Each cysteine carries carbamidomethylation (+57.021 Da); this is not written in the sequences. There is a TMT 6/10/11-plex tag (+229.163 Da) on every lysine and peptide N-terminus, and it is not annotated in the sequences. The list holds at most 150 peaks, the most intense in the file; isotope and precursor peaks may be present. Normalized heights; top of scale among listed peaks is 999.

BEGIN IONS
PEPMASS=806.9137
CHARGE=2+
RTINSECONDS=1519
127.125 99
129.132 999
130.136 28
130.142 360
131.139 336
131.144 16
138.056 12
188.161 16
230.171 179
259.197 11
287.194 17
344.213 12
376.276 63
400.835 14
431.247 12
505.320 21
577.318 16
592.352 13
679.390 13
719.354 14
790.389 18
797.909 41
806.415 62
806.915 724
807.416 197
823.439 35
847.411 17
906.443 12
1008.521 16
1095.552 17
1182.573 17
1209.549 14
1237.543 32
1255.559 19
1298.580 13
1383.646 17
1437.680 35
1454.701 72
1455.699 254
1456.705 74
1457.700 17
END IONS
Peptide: GGSSSGGAGSSSEK (prob. 0.99)
Modified residues: only the fixed ones
Formula: C58[13C]8H111N17[15N]2O27
Calculated monoisotopic mass: 1611.8106 Da
Matched intensity: 84%
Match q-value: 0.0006
Source protein: Keratin, type II cytoskeletal 2 epidermal (Krt2, Q3TTY5)
Residues: 676-689
Assigned peaks:
129.132: tag reporter
806.915: precursor^2+
130.142: tag reporter
131.139: tag reporter
807.416: precursor^2+ isotope
230.171: cleaved tag
127.125: tag reporter
376.276: y1
797.909: precursor-H2O^2+
823.439: y6
1237.543: b13
130.136: tag reporter
505.320: y2
790.389: b8
1095.552: y10
287.194: b1
847.411: b9
1182.573: y11
1008.521: y9
131.144: tag reporter
719.354: b7
679.390: y4
592.352: y3
431.247: b3
344.213: b2
259.197: a1

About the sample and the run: The analysed material came from Mus musculus. Conditions of this sample: material: pancreatic islets; extract: acyl-RAC palmitoylated protein enrichment. The proteins underwent trypsin digestion. The mass spectrometer used for acquisition was Q Exactive HF.